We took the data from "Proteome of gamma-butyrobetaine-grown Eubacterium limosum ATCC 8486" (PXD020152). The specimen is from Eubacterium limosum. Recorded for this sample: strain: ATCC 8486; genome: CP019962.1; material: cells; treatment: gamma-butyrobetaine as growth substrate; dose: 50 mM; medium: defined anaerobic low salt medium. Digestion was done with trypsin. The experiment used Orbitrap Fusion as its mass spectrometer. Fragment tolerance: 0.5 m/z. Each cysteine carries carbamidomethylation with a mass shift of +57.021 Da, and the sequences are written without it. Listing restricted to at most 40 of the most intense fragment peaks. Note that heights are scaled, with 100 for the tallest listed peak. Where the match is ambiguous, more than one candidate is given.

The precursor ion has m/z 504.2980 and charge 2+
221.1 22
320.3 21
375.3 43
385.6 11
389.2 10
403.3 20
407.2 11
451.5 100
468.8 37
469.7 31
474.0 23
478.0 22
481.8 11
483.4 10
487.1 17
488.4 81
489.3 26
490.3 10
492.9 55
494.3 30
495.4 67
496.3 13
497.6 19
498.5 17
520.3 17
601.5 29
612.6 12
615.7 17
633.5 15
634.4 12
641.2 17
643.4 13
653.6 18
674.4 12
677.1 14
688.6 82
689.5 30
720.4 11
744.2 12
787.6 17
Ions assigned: 688.6 [y6], 488.4 [y4], 495.4 [precursor-H2O^2+], 375.3 [y3], 689.5 [y6 13C], 601.5 [y5], 489.3 [y4 13C], 221.1 [b2], 320.3 [b3], 520.3 [b5], 787.6 [y7], 633.5 [b6], 407.2 [b4], 720.4 [b7], 389.2 [b4-H2O]
Ranked matches:
  YGVSLISIR (99%)
Modified residues: none | Formula: C46H78N12O13 | Explained intensity: 47% | Cleavages seen: 6 of 8 | Stretches of unproven order: Y1-G2, I8-R9